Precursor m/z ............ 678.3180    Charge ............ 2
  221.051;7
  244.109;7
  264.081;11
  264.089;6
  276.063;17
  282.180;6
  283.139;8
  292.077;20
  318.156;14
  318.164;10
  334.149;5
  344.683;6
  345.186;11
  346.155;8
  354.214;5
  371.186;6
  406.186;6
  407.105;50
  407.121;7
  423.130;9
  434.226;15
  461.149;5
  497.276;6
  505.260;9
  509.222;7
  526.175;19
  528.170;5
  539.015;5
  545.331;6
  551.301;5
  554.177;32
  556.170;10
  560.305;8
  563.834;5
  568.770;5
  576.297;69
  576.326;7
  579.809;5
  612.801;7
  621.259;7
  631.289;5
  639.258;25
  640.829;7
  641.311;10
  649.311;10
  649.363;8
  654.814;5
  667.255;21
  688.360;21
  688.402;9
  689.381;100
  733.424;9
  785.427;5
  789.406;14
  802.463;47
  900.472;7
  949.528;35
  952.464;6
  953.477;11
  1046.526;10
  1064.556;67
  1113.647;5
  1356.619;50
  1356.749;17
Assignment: MC(cam)DFILAADTAK (99%)
Modified residues: carbamidomethylation on C2; Error: -3.4 ppm; Cleavages seen: 8 of 11; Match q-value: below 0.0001; Source protein: enoyl-CoA hydratase (CCNA_00006, A0A0H3C490); Organism: Caulobacter vibrioides; Precursor neutral mass: 1354.621 Da
Marked peaks:
* 689.381 = y7
* 576.297 = y6
* 1064.556 = y10
* 407.105 = b3
* 802.463 = y8
* 949.528 = y9
* 554.177 = b4
* 639.258 = a5
* 667.255 = b5
* 292.077 = b2
* 526.175 = a4
* 276.063 = C(cam)D internal
* 434.226 = y4
* 264.081 = a2
* 505.260 = y5
* 423.130 = C(cam)DF internal
* 612.801 = y11++
* 785.427 = y8-NH3

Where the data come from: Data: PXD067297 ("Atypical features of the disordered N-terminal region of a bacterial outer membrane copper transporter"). Organism of origin: Caulobacter vibrioides NA1000. Conditions of this sample: strain: NA1000; medium: PYE. Enzyme: trypsin. The peptides were measured on timsTOF Pro.